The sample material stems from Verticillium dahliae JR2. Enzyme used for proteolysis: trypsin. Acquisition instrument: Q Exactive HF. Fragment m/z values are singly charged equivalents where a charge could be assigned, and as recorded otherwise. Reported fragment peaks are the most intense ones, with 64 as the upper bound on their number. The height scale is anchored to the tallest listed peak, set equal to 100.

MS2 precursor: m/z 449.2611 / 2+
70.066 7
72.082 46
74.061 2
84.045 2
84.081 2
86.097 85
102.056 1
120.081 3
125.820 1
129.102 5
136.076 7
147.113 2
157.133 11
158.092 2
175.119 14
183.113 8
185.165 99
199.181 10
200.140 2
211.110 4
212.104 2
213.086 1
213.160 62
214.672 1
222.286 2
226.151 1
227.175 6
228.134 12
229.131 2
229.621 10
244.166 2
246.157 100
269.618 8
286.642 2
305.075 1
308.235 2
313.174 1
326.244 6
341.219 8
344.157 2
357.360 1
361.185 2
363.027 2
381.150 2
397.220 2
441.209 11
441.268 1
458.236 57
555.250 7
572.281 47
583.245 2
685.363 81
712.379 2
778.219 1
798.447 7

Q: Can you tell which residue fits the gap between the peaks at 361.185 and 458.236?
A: The match is proline (P): gap 97.051, residue mass 97.053.

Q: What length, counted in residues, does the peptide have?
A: The peptide has 8 residues.

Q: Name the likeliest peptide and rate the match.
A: VLLNPDAR - 0.99

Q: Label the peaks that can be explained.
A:
* 175.119 = y1
* 246.157 = y2
* 361.185 = y3
* 458.236 = y4
* 229.621 = y4^2
* 572.281 = y5
* 286.642 = y5^2
* 685.363 = y6
* 798.447 = y7
* 213.160 = b2
* 326.244 = b3
* 158.092 = y1-NH3
* 229.131 = y2-NH3
* 344.157 = y3-NH3
* 441.209 = y4-NH3
* 555.250 = y5-NH3
* 308.235 = b3-H2O
* 185.165 = a2
* 199.181 = int LL-CO
* 200.140 = int LN-CO
* 212.104 = int NP
* 213.086 = int PD
* 227.175 = int LL
* 228.134 = int LN
* 341.219 = int LLN
* 70.066 = Imm-P
* 72.082 = Imm-V
* 86.097 = Imm-L/I

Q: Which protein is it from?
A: Fatty acid synthase subunit alpha (BJF96_g3445, A0AA45ANV7), residues 1687 to 1694 (other genes whose proteins hold it: 1).

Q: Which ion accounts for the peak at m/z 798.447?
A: m/z 798.447: y7, the last 7 residues (LLNPDAR), charge 1+.

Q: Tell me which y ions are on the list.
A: y1, y2, y3, y4, y5, y6 and y7.

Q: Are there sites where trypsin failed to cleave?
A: Missed sites: 0.